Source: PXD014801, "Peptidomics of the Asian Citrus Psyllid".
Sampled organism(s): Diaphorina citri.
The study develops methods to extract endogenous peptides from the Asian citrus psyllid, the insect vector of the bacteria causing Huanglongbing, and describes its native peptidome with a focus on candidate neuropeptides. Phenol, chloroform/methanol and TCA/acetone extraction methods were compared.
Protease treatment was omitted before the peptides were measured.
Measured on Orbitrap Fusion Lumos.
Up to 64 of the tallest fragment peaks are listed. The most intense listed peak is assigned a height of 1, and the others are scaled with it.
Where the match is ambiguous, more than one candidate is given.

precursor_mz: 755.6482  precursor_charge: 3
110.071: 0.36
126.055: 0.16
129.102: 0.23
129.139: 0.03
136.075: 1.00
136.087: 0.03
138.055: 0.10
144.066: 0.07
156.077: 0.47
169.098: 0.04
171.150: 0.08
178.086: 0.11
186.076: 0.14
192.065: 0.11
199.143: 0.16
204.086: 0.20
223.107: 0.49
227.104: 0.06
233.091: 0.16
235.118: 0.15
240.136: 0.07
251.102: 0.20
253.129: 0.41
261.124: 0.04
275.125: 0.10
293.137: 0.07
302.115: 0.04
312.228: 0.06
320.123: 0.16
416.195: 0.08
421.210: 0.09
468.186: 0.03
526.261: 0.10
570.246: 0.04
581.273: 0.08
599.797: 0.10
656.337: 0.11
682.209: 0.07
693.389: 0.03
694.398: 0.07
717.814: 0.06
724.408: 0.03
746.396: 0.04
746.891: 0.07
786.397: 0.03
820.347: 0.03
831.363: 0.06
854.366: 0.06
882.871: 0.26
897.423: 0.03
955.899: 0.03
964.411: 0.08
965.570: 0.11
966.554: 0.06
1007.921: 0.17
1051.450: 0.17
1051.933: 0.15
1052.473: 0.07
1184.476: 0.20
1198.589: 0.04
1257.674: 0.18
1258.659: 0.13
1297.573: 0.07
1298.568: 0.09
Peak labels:
  156.077 y1 +H
  293.137 y2 +H
  570.246 y4 +NY
  820.347 y6 +SY
  1184.476 y10
  1297.573 y11 +L
  717.814 y12^2 +H
  854.366 y15^2 +GSE
  882.871 y16^2 +G
  964.411 y17^2 +Y
  1007.921 y18^2 +S
  1051.450 y19^2 +S
  251.102 b2 +YS
  275.125 y2-H2O
  955.899 y17-NH3^2
  233.091 b2-H2O
  320.123 b3-H2O
  223.107 a2
  110.071 immonium H
  136.075 immonium Y
  1298.568 y11 iso1
Top hit: YSSYGGSEHLGGSYSYNYHH, secure, 99%
Modified residues: none; Formula: C101H129N27O34; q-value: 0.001; Precursor neutral mass: 2263.923 Da; Residues whose order the peaks leave open: G6-E8, G11-Y14, S15-Y16, N17-Y18